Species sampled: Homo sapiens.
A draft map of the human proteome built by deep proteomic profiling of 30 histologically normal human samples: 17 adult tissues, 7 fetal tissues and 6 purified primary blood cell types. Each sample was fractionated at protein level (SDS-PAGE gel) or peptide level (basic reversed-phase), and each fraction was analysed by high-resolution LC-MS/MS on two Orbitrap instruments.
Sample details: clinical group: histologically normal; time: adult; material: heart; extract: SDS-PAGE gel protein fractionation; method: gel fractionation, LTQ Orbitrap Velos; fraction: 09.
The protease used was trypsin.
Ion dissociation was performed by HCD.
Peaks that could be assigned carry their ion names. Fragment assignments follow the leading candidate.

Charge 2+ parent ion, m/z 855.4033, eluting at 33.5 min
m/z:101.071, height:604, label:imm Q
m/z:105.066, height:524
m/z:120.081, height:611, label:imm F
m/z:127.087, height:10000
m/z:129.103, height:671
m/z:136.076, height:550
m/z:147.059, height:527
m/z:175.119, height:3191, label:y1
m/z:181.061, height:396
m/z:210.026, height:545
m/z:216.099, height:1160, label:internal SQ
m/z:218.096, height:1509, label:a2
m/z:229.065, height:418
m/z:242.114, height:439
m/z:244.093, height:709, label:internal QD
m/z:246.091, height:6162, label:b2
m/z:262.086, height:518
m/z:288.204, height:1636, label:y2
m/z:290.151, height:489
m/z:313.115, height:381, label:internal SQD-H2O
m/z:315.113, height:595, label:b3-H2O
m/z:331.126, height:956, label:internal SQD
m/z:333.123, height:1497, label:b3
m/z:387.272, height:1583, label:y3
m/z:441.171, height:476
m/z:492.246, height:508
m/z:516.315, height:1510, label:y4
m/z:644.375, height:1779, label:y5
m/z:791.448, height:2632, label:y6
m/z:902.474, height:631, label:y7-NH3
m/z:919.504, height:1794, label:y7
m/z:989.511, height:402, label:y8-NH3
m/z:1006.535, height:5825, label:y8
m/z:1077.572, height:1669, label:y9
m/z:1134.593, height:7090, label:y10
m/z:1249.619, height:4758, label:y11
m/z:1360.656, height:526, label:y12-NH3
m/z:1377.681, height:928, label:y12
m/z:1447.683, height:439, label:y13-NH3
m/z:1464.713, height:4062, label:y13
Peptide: (carb)-AMSQDGASQFQEVIR - confident, 99%
Chemical formula: C70H112N22O26S
Calculated monoisotopic mass: 1708.7839 Da
Share of listed intensity explained: 77%
Precursor neutral mass: 1708.792 Da
Order not fixed by the main ion series: A1-M2